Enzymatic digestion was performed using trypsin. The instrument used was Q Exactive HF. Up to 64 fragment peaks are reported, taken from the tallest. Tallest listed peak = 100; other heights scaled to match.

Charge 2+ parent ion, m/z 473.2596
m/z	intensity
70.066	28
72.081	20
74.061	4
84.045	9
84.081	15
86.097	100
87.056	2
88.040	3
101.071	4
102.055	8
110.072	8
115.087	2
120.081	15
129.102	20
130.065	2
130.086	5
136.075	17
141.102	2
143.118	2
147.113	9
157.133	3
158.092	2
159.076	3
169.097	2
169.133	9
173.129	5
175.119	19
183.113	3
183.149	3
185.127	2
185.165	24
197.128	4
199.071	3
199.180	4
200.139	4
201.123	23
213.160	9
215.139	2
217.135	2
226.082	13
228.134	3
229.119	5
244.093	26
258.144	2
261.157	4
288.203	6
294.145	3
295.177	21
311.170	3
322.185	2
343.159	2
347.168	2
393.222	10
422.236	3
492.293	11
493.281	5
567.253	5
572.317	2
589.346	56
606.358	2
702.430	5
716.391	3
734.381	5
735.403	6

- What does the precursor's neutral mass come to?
  M = (m/z − 1.00728) × 2 = 944.505 Da.

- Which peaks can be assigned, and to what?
  y1+ +R (175.119); y2+ +F (322.185); y3+ +A (393.222); y4+ +V (492.293); y5+ +P (589.346); y5++ (295.177); y6+ +L (702.430); b2+ +EN (244.093); y1-NH3+ (158.092); y5-NH3+ (572.317); b2-H2O+ (226.082); a1+ (102.055); int. PV-CO (169.133); int. PV (197.128); int. NL-CO (200.139); int. NL (228.134); imm(P) (70.066); imm(V) (72.081); imm(E-H2O) (84.045); imm(L/I) (86.097); imm(N) (87.056); imm(F) (120.081)

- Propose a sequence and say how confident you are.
  ENLPVAFR
Match probability: 99%

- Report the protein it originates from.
  tRNA (cytosine(34)-C(5))-methyltransferase (A0A7M7Q6Y7), residues 69 to 76 (shared; other genes: 1).

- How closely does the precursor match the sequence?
  From the calculated m/z, 473.2613, an error of -3.5 ppm follows.